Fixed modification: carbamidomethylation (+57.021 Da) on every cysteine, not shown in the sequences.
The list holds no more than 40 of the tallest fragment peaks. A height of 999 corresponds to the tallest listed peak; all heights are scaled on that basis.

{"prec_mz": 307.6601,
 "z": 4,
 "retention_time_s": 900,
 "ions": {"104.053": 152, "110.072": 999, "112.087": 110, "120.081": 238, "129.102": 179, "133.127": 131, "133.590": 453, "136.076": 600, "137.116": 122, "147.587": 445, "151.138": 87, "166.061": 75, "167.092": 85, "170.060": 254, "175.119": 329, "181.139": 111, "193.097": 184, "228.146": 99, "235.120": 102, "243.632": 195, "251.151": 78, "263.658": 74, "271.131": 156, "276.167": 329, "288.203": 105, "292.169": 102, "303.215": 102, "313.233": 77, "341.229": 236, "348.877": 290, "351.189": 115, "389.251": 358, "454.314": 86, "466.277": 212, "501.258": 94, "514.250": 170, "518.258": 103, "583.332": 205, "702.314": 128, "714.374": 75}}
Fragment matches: 104.053 -> immonium M | 110.072 -> immonium H | 112.087 -> immonium R-NH3 | 136.076 -> immonium Y | 147.587 -> b2++ | 167.092 -> b3-H2O++ | 175.119 -> y1 | 251.151 -> int HL | 263.658 -> y4++ | 276.167 -> y2 | 292.169 -> y5++ | 351.189 -> b3 | 389.251 -> y3 | 514.250 -> b4 | 583.332 -> y5 | 702.314 -> b6 | 714.374 -> y6
Plausible peptides:
* RHGYMGHLTR, probability 0.99
Modifications: none | Share of listed intensity explained: 54% | Protein: Serine/threonine-protein phosphatase 6 regulatory subunit 3 (PPP6R3, Q5H9R7) | Residues: 454-463 | Measured neutral mass: 1226.611 Da | Order not shown by the fragments: R1-H2

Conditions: Sample: Homo sapiens. The sample: extract: whole proteome; method: triplex SILAC (light/medium/heavy), basic reversed-phase fractionation, Q Exactive; silac mix: light DMSO, medium lenalidomide 1 uM, heavy lenalidomide 10 uM; fraction: 03. Proteins were cut into peptides with trypsin. Frag. method: HCD.